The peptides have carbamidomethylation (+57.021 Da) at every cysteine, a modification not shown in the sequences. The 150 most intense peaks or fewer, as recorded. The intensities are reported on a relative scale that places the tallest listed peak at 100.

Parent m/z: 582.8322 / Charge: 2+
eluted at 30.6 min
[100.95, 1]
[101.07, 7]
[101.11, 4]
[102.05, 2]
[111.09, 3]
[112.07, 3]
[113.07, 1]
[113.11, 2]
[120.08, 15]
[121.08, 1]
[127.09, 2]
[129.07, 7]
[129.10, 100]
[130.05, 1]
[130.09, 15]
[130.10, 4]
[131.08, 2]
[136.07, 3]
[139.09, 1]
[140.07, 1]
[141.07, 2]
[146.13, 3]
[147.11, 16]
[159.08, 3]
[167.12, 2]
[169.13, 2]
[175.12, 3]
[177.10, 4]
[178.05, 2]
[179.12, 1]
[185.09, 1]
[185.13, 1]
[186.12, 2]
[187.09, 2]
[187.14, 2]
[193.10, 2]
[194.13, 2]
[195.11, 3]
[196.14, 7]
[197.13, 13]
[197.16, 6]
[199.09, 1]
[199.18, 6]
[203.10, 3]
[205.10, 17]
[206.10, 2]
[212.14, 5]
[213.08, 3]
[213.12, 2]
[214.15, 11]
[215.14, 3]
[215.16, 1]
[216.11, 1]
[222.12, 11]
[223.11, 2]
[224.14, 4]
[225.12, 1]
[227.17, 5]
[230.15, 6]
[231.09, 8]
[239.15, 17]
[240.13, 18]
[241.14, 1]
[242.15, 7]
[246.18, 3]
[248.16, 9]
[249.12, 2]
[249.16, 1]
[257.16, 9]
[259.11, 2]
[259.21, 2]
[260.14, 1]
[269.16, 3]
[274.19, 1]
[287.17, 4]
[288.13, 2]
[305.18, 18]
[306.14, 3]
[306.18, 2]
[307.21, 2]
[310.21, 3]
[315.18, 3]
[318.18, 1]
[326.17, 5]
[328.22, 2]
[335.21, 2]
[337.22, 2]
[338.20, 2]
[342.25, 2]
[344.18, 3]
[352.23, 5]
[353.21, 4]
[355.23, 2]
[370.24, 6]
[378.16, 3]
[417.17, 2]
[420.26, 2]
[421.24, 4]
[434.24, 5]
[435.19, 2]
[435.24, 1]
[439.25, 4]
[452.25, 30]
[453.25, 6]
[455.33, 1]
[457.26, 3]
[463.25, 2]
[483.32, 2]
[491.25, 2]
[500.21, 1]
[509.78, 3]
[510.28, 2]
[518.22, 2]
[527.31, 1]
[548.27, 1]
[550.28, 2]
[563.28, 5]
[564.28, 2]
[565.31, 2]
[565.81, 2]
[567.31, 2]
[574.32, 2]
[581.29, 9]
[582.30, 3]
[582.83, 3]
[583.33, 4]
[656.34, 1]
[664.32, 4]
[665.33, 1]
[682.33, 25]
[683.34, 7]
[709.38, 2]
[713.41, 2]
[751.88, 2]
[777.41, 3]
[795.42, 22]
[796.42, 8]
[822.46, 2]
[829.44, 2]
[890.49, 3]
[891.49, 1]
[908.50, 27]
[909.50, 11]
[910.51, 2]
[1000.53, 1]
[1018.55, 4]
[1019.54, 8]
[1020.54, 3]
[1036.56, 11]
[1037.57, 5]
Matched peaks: 129.10 -> y1-18; 452.25 -> y4; 908.50 -> y8; 682.33 -> y6; 795.42 -> y7; 305.18 -> y3; 240.13 -> b2-17; 205.10 -> internal FG; 239.15 -> b2-18; 147.11 -> y1; 130.09 -> y1-17; 120.08 -> imm. F; 197.13 -> internal IT-18; 909.50 -> y8 isotope; 214.15 -> internal QI-28; 1036.56 -> y9; 248.16 -> y2; 257.16 -> b2; 231.09 -> internal TE; 1019.54 -> y9-17; 796.42 -> y7 isotope; 683.34 -> y6 isotope; 101.07 -> imm. Q; 242.15 -> internal QI; 453.25 -> y4 isotope; 370.24 -> b3; 199.18 -> internal II-28; 230.15 -> y2-18; 1037.57 -> y9 isotope; 227.17 -> internal II; 352.23 -> b3-18; 434.24 -> y4-18; 563.28 -> y5-18; 326.17 -> internal ITE-18; 130.10 -> y1-18 isotope; 353.21 -> b3-17; 101.11 -> a1; 177.10 -> internal FG-28; 287.17 -> y3-18; 664.32 -> y6-18; 1018.55 -> b9; 583.33 -> prec^2+ isotope; 1020.54 -> y9-17 isotope; 203.10 -> internal TE-28; 582.83 -> prec^2+; 213.08 -> internal TE-18; 310.21 -> internal IIT-18; 215.14 -> internal IT; 509.78 -> b9^2+; 890.49 -> y8-18; 159.08 -> internal GT; 344.18 -> internal ITE; 378.16 -> internal TEF; 306.14 -> internal FGT; 777.41 -> y7-18; 457.26 -> internal IITE; 288.13 -> internal FGT-18; 328.22 -> internal IIT; 483.32 -> b4; 355.23 -> internal QII; 102.05 -> imm. E; 306.18 -> y3 isotope; 564.28 -> y5-18 isotope; 491.25 -> internal ITEF; 713.41 -> b6; 510.28 -> b9^2+ isotope; 187.14 -> internal IT-28; 206.10 -> internal FG isotope; 910.51 -> y8 2nd isotope; 131.08 -> internal GT-28; 574.32 -> prec-17^2+; 342.25 -> a3; 141.07 -> internal GT-18; 1000.53 -> b9-18; 455.33 -> a4; 891.49 -> y8-18 isotope; 215.16 -> internal QI-28 isotope; 241.14 -> b2-17 isotope; 665.33 -> y6-18 isotope; 121.08 -> imm. F isotope; 249.16 -> y2 isotope
Ranking:
1. KQIITEFGTK: 0.99
Mods: none | Calculated monoisotopic mass: 1163.6550 Da | Backbone bonds with an ion: 8 of 9 | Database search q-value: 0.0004 | Protein match: Small ribosomal subunit protein uS15 (rpsO, O86655) | Measured neutral mass: 1163.650 Da | Order not fixed by the main ion series: T5-E6

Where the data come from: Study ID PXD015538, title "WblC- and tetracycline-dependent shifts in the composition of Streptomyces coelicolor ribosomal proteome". Sample origin: Streptomyces coelicolor A3(2). Sample details: strain: A3(2); material: 70S ribosome fraction; genotype: wblC deletion mutant; treatment: tetracycline; dose: 0.25 µg/ml; time: 2 h. The sample was digested using trypsin. Acquired on Q Exactive with HCD.